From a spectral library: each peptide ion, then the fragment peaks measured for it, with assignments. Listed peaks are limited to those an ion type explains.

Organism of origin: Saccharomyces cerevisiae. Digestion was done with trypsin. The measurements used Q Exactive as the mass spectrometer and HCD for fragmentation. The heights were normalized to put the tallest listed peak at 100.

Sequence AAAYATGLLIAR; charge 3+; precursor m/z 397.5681
86.097	100	imm(L/I)
115.087	17	a2
136.076	22	imm(Y)
143.081	18	b2
175.119	30	y1
207.112	15	int. AY-CO
229.131	7	y2-NH3
235.108	6	int. AY
246.156	22	y2
359.239	49	y3
472.323	34	y4
642.435	6	y6
814.524	4	y8
Match probability: 0.99

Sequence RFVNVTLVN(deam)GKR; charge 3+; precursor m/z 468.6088
120.081	91	imm(F)
175.119	20	y1
259.145	6	b4++
287.664	7	y5++
301.149	6	int. N(deam)GK
350.199	11	b6-H2O++
360.233	28	y3
403.239	7	b3
475.261	62	y4
517.284	44	b4
574.328	66	y5
588.357	18	a5
616.353	38	b5
687.406	24	y6
699.389	25	b6-H2O
717.408	100	b6
788.448	7	y7
Match probability: 0.99

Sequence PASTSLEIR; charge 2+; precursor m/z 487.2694
70.066	100	imm(P)
86.097	33	imm(L/I)
141.102	60	a2
169.097	51	b2
175.119	8	y1
256.127	6	b3
288.203	24	y2
530.336	4	y4
617.357	6	y5
718.402	8	y6
805.438	53	y7
876.478	33	y8
Match probability: 0.99

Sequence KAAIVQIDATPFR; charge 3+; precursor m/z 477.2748
101.071	45	imm(Q)
120.080	100	imm(F)
175.118	40	y1
210.122	4	y3++
256.165	5	int. AAI
271.174	6	b3
322.185	5	y2
341.218	4	int. IVQ
356.265	5	a4
357.176	4	int. QID
384.259	39	b4
402.212	14	y3-NH3
419.239	57	y3
455.331	13	a5
483.326	46	b5
520.285	28	y4
573.312	6	y5-H2O
591.323	59	y5
611.382	35	b6
688.335	13	y6-H2O
706.348	73	y6
819.433	25	y7
839.503	5	b8
Match probability: 0.99